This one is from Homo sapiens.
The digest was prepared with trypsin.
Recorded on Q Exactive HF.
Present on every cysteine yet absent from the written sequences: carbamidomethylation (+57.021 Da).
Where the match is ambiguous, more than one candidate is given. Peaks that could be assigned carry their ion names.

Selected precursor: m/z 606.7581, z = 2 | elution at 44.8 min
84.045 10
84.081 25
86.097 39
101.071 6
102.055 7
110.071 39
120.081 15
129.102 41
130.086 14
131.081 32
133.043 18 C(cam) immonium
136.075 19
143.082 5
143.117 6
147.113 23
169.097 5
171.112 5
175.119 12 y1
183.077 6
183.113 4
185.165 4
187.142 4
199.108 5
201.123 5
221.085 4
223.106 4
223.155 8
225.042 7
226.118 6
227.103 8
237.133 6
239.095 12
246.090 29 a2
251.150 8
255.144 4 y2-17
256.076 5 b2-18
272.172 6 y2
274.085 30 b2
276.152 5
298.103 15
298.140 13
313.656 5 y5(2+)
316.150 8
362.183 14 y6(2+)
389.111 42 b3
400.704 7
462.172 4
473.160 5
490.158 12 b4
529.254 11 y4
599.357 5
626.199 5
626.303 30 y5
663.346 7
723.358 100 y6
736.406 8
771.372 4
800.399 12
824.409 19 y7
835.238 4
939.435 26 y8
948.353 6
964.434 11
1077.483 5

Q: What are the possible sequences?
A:
1) [+26.0157]-SCDTPPPCPR (0.90)

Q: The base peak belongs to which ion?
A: m/z 723.358 is identified as y6, representing the last 6 residues (PPPCPR), charge 1+.